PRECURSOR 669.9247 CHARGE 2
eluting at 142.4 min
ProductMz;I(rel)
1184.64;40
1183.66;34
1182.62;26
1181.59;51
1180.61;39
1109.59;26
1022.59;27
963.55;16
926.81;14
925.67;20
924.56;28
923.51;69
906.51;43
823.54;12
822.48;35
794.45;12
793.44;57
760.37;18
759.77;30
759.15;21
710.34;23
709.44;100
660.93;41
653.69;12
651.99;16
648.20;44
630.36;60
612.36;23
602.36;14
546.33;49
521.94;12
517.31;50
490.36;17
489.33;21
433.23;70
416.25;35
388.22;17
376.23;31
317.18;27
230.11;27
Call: (tmt)-SVTIYLGK(tmt)
Chance of being right: 0.99
Modified residues: a TMT 6/10/11-plex tag on the N-terminus and a TMT 6/10/11-plex tag on K8 | Theoretical neutral mass: 1337.8324 Da | Backbone bonds with an ion: 7 of 7 | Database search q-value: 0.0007 | Protein: S-arrestin (Sag, P20443) | Residues: 22-29 | Precursor neutral mass: 1337.835 Da
Fragment matches: 317.18 b1 | 376.23 y1 | 388.22 a2 | 416.25 b2 | 433.23 y2 | 489.33 a3 | 517.31 b3 | 546.33 y3 | 602.36 a4 | 612.36 b4-H2O | 630.36 b4 | 660.93 p-H2O^2+ | 709.44 y4 | 710.34 y4 isotope | 793.44 b5 | 794.45 b5 isotope | 822.48 y5 | 823.54 y5 isotope | 906.51 b6 | 923.51 y6 | 924.56 y6 isotope | 963.55 b7 | 1022.59 y7

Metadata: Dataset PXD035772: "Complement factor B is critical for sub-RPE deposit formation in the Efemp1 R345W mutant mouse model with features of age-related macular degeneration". Organism of origin: Mus musculus. Digest: trypsin. The instrument was Orbitrap Fusion Lumos, and the fragmentation method was CID. Low-resolution MS/MS; allow 0.5 m/z on fragment masses.